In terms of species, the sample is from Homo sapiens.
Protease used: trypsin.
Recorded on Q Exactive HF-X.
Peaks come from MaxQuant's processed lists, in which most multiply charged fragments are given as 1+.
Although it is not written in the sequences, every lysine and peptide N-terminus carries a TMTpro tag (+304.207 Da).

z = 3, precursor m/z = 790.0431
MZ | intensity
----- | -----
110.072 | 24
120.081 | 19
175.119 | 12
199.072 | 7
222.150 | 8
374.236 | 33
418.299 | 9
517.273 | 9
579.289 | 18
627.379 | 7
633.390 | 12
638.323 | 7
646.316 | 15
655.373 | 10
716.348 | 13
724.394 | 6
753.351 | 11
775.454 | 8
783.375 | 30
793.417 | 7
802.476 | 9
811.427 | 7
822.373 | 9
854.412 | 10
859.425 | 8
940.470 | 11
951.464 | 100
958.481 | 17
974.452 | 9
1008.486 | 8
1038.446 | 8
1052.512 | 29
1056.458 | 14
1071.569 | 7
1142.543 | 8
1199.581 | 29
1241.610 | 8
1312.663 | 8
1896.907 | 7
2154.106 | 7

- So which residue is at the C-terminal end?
  Arginine, written R.

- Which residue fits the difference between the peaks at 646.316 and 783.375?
  The match is histidine (H): gap 137.059, residue mass 137.059.

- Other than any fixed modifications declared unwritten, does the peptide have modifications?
  Yes (phosphorylation on S1).

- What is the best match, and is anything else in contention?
  #1 S(+79.97)PPSSSEIFTPAHEENVR (prob. 98%)

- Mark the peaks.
  y8	951.464
y6	783.375
y10	1199.581
y9	1052.512
imm. H	110.072
imm. F	120.081
b7-H3PO4	958.481
y5	646.316
b7	1056.458
y1	175.119
b4	753.351
b4-H3PO4	655.373
y7	854.412
y4	517.273
b5-H2O	822.373
y11	1312.663
b7-H2O	1038.446
y17	1896.907
a3	638.323
b8-H3PO4	1071.569

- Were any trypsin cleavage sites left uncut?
  No, none.